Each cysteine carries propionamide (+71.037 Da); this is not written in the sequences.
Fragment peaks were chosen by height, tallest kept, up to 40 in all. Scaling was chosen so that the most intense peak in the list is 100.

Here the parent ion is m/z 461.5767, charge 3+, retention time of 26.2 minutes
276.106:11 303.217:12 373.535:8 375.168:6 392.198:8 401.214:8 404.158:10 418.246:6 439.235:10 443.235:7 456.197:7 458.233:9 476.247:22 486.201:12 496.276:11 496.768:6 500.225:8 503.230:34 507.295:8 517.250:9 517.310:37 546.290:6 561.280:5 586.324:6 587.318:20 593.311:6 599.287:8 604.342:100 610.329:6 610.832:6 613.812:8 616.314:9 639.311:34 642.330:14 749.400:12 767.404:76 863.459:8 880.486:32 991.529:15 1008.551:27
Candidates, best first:
1) VGAM[Oxidation]QLYSVDRK, probability 99%
Mods: oxidation on M4
Calculated mass: 1381.7024 Da
Bond coverage: 9 of 11
Peptide ends: one end was not made by the enzyme
Order taken from the database: A3-M4, R11-K12
Peak assignments:
276.106 11 ?
303.217 12 y2
373.535 8 ?
375.168 6 b4
392.198 8 ?
401.214 8 y3-NH3
404.158 10 int(GAM[Oxidation]Q)
418.246 6 y3
439.235 10 ?
443.235 7 ?
456.197 7 ?
458.233 9 ?
476.247 22 ?
486.201 12 b5-NH3
496.276 11 ?
496.768 6 ?
500.225 8 ?
503.230 34 b5
507.295 8 ?
517.250 9 ?
517.310 37 y4
546.290 6 ?
561.280 5 ?
586.324 6 y5-H2O
587.318 20 y5-NH3
593.311 6 ?
599.287 8 b6-NH3
604.342 100 y5
610.329 6 y11-CH4SO++
610.832 6 y11-CH4SO++ isotope
613.812 8 y10++
616.314 9 b6
639.311 34 ?
642.330 14 y11++
749.400 12 y6-H2O
767.404 76 y6
863.459 8 y7-NH3
880.486 32 y7
991.529 15 y8-NH3
1008.551 27 y8

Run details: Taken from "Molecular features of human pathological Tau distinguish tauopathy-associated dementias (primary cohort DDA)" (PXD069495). Species: Homo sapiens. Experimental condition: material: cerebral cortex; clinical group: Alzheimer disease; extract: sarkosyl-insoluble fraction. Protein cleavage by trypsin. Instrument: timsTOF Pro.